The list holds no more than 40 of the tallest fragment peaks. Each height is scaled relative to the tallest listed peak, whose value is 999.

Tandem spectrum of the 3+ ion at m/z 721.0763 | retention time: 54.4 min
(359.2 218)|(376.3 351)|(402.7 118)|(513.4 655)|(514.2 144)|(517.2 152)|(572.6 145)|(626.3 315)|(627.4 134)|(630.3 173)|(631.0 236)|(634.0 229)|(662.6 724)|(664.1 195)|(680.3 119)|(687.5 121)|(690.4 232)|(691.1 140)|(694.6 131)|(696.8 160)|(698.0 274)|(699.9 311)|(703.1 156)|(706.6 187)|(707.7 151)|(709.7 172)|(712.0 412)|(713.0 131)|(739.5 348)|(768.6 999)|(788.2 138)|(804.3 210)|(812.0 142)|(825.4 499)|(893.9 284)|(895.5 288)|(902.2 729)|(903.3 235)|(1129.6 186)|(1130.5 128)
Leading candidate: [TMT6plex]-EPSFPDVQHGVLIHK[TMT6plex] 99%
Formula: C94[13C]8H159N23[15N]2O26 | Monoisotopic mass: 2160.2097 Da | Cleavages seen: 10 of 14 | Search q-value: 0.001 | Measured neutral mass: 2160.207 Da | Residues whose order the peaks leave open: P2-F4, P5-D6, V7-Q8
Identified fragments:
376.3	y1+ +K[TMT6plex]
513.4	y2+ +H
626.3	y3+ +I
739.5	y4+ +L
895.5	y6+ +GV
517.2	y7++ +H
630.3	y9++ +VQ
902.2	y14++
359.2	b1+ +[TMT6plex]-E
690.4	b4+ +PSF
1129.6	b8+
634.0	b9++ +H
662.6	b10++ +G
712.0	b11++ +V
768.6	b12++ +L
825.4	b13++ +I
514.2	y2+ iso1
627.4	y3+ iso1
1130.5	b8+ iso1

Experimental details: The study covers Homo sapiens and Mus musculus. The study asks how the CTLH (GID) ubiquitin ligase complex, directed by YPEL5, eliminates RNA-regulatory proteins during late erythropoiesis. These runs are the 12 basic reversed-phase fractions of one TMT-multiplexed proteomics experiment on sorted blood reticulocytes, apparently comparing mice deficient in UBE2H or MAEA (CTLH pathway components) with controls. Experimental condition: material: sorted blood reticulocytes; method: TMT multiplexed, SPS-MS3 with FAIMS; fraction: BPRP fraction 07. Digest: trypsin. Ions fragmented via CID. Low-resolution MS/MS; allow 0.5 m/z on fragment masses.